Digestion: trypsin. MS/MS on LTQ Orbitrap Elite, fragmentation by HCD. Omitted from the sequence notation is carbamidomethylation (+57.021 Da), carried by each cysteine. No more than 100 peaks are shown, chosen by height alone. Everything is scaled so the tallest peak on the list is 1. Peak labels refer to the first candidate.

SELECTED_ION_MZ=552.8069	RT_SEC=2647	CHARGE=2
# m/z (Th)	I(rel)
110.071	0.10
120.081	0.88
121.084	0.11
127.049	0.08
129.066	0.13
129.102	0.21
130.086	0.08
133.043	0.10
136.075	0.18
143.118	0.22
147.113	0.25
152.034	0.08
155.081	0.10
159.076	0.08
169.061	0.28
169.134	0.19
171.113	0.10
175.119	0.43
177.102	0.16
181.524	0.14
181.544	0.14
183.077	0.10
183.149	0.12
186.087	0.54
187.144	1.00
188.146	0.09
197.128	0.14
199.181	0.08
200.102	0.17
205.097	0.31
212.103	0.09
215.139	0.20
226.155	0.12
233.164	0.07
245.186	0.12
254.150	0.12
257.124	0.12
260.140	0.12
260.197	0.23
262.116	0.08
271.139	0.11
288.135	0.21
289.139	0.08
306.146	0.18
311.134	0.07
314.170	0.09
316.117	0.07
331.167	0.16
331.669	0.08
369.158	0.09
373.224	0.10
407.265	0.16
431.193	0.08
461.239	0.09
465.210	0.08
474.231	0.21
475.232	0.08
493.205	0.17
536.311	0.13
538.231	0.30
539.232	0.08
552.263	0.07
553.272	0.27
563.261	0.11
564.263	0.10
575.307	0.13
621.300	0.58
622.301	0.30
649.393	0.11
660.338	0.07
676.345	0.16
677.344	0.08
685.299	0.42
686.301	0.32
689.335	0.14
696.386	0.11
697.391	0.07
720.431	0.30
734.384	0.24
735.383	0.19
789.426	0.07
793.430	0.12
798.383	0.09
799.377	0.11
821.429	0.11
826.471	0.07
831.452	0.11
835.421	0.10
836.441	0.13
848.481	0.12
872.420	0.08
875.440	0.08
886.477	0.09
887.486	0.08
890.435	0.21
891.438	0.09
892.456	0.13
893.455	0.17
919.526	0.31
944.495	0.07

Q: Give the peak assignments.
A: [(147.113, "y1 +K"), (260.197, "y2 +L"), (407.265, "y3 +F"), (536.311, "y4 +E"), (649.393, "y5 +I"), (720.431, "y6 +A"), (848.481, "y7 +Q"), (919.526, "y8 +A"), (186.087, "b2 +GQ"), (257.124, "b3 +A"), (129.102, "y1-18"), (130.086, "y1-17"), (169.061, "b2-17"), (271.139, "int. AQA"), (314.170, "int. AIE"), (461.239, "int. AIEF"), (120.081, "immonium F"), (121.084, "immonium F+i")]

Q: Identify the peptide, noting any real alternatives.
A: GQAQAIEFLK (0.99)
Likely co-fragmented peptide: FGTLFTM[Oxidation]DR (2+, m/z 552.26): y1 175.119, b2 205.097, b3 306.146, y4 538.231, y5 685.299, y6 798.383